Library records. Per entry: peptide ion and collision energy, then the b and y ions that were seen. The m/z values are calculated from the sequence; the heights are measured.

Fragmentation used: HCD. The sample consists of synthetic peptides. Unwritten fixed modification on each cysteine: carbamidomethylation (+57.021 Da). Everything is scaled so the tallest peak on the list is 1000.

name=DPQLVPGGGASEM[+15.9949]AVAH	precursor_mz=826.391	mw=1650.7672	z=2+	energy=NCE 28
#m/z (Th)	relative abundance	Ion
156.077	82	y1
213.087	13	b2
227.114	27	y2
326.182	8	y3
341.146	318	b3
454.230	758	b4
544.255	23	y5
550.245	80	y12 2+
553.298	460	b5
599.780	20	y13 2+
650.351	7	b6
673.297	10	y6
760.329	18	y7
888.388	16	y9
945.409	33	y10
1002.431	35	y11
1099.484	1000	y12
1198.552	99	y13
1311.636	22	y14

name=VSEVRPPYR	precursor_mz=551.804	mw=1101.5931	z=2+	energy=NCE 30
#m/z (Th)	relative abundance	Ion
175.119	627	y1
187.108	78	b2
266.648	31	y4 2+
316.150	89	b3
334.690	19	b6 2+
344.698	27	y5 2+
394.232	1000	y6 2+
415.219	23	b4
458.754	54	y7 2+
502.270	123	y8 2+
532.288	633	y4
571.320	293	b5
928.489	311	b8

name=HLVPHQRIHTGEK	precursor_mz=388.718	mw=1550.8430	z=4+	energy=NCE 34
#m/z (Th)	relative abundance	Ion
147.113	600	y1
251.150	1000	b2
350.219	555	b3
401.551	584	y10 3+
426.239	416	b11 3+
434.225	245	y4
434.749	424	b7 2+
553.297	333	y9 2+
601.823	352	y10 2+

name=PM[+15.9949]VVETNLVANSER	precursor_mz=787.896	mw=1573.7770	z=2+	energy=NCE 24
#m/z (Th)	relative abundance	Ion
175.119	71	y1
245.095	1000	b2
304.162	36	y2
344.164	746	b3
391.194	120	y3
443.232	547	b4
505.237	178	y4
572.275	284	b5
576.274	528	y5
665.852	13	y12 2+
673.323	97	b6
675.342	328	y6
739.369	106	y13 2+
900.450	121	b8
902.469	269	y8
999.518	108	b9
1003.517	462	y9
1070.555	53	b10
1132.559	708	y10
1184.598	26	b11
1231.628	529	y11
1330.696	494	y12
1400.673	12	b13
1477.732	23	y13

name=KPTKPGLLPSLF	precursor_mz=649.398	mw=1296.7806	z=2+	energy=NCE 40
#m/z (Th)	relative abundance	Ion
166.086	1000	y1
226.155	554	b2
279.170	829	y2
327.203	684	b3
361.732	52	b7 2+
366.202	112	y3
418.274	139	b8 2+
455.298	338	b4
463.255	713	y4
466.800	103	b9 2+
510.316	156	b10 2+
552.350	48	b5
576.339	129	y5
609.372	30	b6
722.456	273	b7
835.540	654	b8
843.497	69	y8
971.592	21	y9
1019.625	157	b10
1072.640	28	y10
1132.709	30	b11
1169.693	47	y11

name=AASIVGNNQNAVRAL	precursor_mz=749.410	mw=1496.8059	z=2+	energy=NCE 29
#m/z (Th)	relative abundance	Ion
132.102	5	y1
143.081	47	b2
203.139	8	y2
230.114	218	b3
343.198	191	b4
359.240	229	y3
442.266	56	b5
458.309	98	y4
499.287	9	b6
528.781	13	y10 2+
529.346	79	y5
578.315	91	y11 2+
613.330	7	b7
634.857	25	y12 2+
643.389	110	y6
648.344	12	b13 2+
678.373	19	y13 2+
727.373	10	b8
771.447	82	y7
855.432	18	b9
885.490	126	y8
999.533	151	y9
1040.512	46	b11
1056.554	1000	y10
1155.623	516	y11
1268.707	31	y12
1355.739	27	y13